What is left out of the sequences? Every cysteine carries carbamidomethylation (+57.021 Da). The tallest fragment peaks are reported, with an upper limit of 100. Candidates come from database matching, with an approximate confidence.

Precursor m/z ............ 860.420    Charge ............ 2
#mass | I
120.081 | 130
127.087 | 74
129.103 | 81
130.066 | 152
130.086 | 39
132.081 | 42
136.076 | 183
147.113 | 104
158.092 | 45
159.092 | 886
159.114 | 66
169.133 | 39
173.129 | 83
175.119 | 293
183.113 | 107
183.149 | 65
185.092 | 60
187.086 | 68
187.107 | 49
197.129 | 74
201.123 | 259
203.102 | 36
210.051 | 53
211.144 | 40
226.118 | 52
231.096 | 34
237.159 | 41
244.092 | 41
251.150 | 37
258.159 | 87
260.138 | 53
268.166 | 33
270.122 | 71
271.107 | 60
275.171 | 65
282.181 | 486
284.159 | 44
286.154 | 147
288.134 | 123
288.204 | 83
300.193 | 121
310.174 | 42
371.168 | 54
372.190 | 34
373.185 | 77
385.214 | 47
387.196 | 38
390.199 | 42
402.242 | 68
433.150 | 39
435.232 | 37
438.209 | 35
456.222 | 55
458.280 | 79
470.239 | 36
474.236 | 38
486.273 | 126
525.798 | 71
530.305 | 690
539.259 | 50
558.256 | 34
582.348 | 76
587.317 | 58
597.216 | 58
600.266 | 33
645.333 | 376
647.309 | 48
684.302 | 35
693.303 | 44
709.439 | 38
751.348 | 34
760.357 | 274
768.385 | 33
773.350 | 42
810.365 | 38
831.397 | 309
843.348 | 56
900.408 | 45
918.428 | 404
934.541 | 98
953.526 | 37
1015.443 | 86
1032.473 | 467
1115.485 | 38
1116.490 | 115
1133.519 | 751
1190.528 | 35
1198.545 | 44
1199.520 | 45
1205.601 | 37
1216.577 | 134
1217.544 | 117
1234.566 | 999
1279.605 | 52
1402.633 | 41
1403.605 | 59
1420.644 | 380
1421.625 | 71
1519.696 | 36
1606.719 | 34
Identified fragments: y(1) at 175.119, y(2) at 288.204, y(3) at 402.242, y(5) at 530.305, y(6) at 645.333, y(7) at 760.357, y(8) at 831.397, y(9) at 918.428, y(10) at 1032.473, y(11) at 1133.519, y(12) at 1234.566, y(13) at 1420.644, y(14) at 1519.696, b(2) at 201.123, b(3) at 300.193, b(4) at 486.273, b(5) at 587.317, b(11) at 1190.528, y(1)-NH3 at 158.092, y(3)-NH3 at 385.214, y(9)-H2O at 900.408, y(10)-NH3 at 1015.443, y(11)-NH3 at 1116.490, y(11)-H2O++ at 558.256, y(12)-NH3 at 1217.544, y(13)-H2O at 1402.633, y(13)-NH3 at 1403.605, y(14)-H2O++ at 751.348, b(2)-H2O at 183.113, b(3)-H2O at 282.181, a(2) at 173.129, a(4) at 458.280, internal SV-CO at 159.114, internal TT-H2O at 185.092, internal SV at 187.107, internal TT at 203.102, internal DGA at 244.092, internal VW-CO at 258.159, internal WT-CO at 260.138, internal WT-H2O at 270.122, internal VW at 286.154, internal WT at 288.134, internal SVW at 373.185, internal SVWT at 474.236, immonium W at 159.092
Leading candidate: ISVWTTNSADDGANLR
Confidence in the match: confident
Modified residues: none
Formula: C72H114N22O27
Matched intensity: 74%
Backbone bonds with an ion: 13 of 15
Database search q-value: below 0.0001
Protein match: Eukaryotic translation initiation factor 4E-2 (ife-2, Q21693)
Protein's organism: Caenorhabditis elegans
Observed mass: 1718.825 Da

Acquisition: Species listed for the study: Caenorhabditis elegans and Homo sapiens. Protein digestion was performed with trypsin. Acquisition details: instrument Q Exactive HF, fragmentation HCD.